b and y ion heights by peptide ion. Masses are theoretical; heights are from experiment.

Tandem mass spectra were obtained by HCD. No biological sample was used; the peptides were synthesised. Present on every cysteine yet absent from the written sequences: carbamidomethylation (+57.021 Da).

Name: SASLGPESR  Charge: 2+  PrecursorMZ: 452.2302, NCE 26
816.42 ... 7 = y8,
745.38 ... 410 = y7,
658.35 ... 196 = y6,
545.27 ... 999 = y5,
488.25 ... 309 = y4,
416.21 ... 20 = b5,
408.71 ... 6 = y8 2+,
391.19 ... 10 = y3,
373.20 ... 42 = y7 2+,
359.19 ... 12 = b4,
329.68 ... 39 = y6 2+,
273.14 ... 52 = y5 2+,
262.15 ... 76 = y2,
246.11 ... 201 = b3,
244.63 ... 48 = y4 2+,
175.12 ... 13 = y1,
159.08 ... 253 = b2

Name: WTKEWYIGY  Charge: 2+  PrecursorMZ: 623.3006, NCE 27
1064.52 ... 161 = b8,
1059.51 ... 152 = y8,
1007.50 ... 468 = b7,
958.47 ... 180 = y7,
894.41 ... 472 = b6,
731.35 ... 115 = b5,
701.33 ... 21 = y5,
545.27 ... 75 = b4,
532.76 ... 45 = b8 2+,
515.25 ... 48 = y4,
504.25 ... 33 = b7 2+,
447.71 ... 69 = b6 2+,
416.23 ... 19 = b3,
352.19 ... 133 = y3,
288.13 ... 65 = b2,
239.10 ... 999 = y2,
182.08 ... 582 = y1

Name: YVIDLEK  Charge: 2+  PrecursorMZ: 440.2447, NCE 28
716.42 ... 220 = y6,
617.35 ... 999 = y5,
504.27 ... 133 = y4,
389.24 ... 143 = y3,
276.16 ... 43 = y2,
263.14 ... 257 = b2,
147.11 ... 286 = y1

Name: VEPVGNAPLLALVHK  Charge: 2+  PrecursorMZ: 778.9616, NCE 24
1328.80 ... 51 = y13,
1132.68 ... 86 = y11,
1075.66 ... 28 = y10,
961.62 ... 30 = y9,
890.58 ... 101 = y8,
729.43 ... 26 = y14 2+,
667.34 ... 37 = b7,
664.91 ... 999 = y13 2+,
596.30 ... 9 = b6,
567.36 ... 15 = y5,
566.85 ... 19 = y11 2+,
496.32 ... 9 = y4,
482.26 ... 21 = b5,
425.24 ... 13 = b4,
383.24 ... 15 = y3,
326.17 ... 21 = b3,
284.17 ... 24 = y2,
229.12 ... 41 = b2,
147.11 ... 19 = y1

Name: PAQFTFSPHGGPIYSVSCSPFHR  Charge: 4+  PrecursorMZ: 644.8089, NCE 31
1239.56 ... 55 = y10,
1140.54 ... 34 = y20 2+,
1127.53 ... 46 = b11,
1076.49 ... 171 = y9,
1067.00 ... 66 = y19 2+,
989.46 ... 111 = y8,
942.94 ... 45 = y17 2+,
899.43 ... 112 = y16 2+,
890.39 ... 999 = y7,
850.90 ... 64 = y15 2+,
827.06 ... 48 = y22 3+,
803.36 ... 537 = y6,
794.38 ... 245 = b15 2+,
782.37 ... 107 = y14 2+,
779.37 ... 49 = b7,
760.69 ... 64 = y20 3+,
750.87 ... 254 = b14 2+,
711.67 ... 42 = y19 3+,
692.34 ... 110 = b6,
669.34 ... 655 = b13 2+,
643.33 ... 561 = y5,
620.28 ... 40 = y10 2+,
612.79 ... 64 = b12 2+,
599.95 ... 54 = y16 3+,
567.60 ... 57 = y15 3+,
564.27 ... 214 = b11 2+,
556.30 ... 694 = y4,
545.27 ... 81 = b5,
538.75 ... 76 = y9 2+,
535.76 ... 27 = b10 2+,
507.25 ... 46 = b9 2+,
495.23 ... 106 = y8 2+,
459.25 ... 67 = y3,
445.70 ... 316 = y7 2+,
444.22 ... 112 = b4,
402.18 ... 86 = y6 2+,
322.17 ... 104 = y5 2+,
312.18 ... 87 = y2,
297.16 ... 476 = b3,
278.65 ... 186 = y4 2+,
175.12 ... 234 = y1,
169.10 ... 391 = b2

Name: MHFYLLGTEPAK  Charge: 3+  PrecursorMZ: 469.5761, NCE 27
862.43 ... 19 = b7,
828.48 ... 6 = y8,
805.41 ... 40 = b6,
715.40 ... 211 = y7,
692.32 ... 625 = b5,
602.31 ... 999 = y6,
579.24 ... 491 = b4,
545.29 ... 102 = y5,
444.25 ... 80 = y4,
416.18 ... 295 = b3,
403.21 ... 3 = b6 2+,
358.20 ... 39 = y7 2+,
346.66 ... 11 = b5 2+,
315.20 ... 508 = y3,
301.66 ... 17 = y6 2+,
290.12 ... 4 = b4 2+,
273.15 ... 17 = y5 2+,
269.11 ... 193 = b2,
218.15 ... 34 = y2,
147.11 ... 57 = y1

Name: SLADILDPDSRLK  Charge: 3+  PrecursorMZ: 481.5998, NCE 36
1171.63 ... 5 = y10,
1056.60 ... 13 = y9,
943.52 ... 145 = y8,
830.44 ... 234 = y7,
715.41 ... 999 = y6,
621.84 ... 18 = y11 2+,
618.36 ... 148 = y5,
586.32 ... 17 = y10 2+,
528.81 ... 11 = y9 2+,
503.33 ... 588 = y4,
500.27 ... 19 = b5,
472.26 ... 37 = y8 2+,
416.30 ... 16 = y3,
415.72 ... 43 = y7 2+,
387.19 ... 56 = b4,
358.21 ... 312 = y6 2+,
272.16 ... 58 = b3,
260.20 ... 12 = y2,
252.17 ... 7 = y4 2+,
201.12 ... 541 = b2,
147.11 ... 24 = y1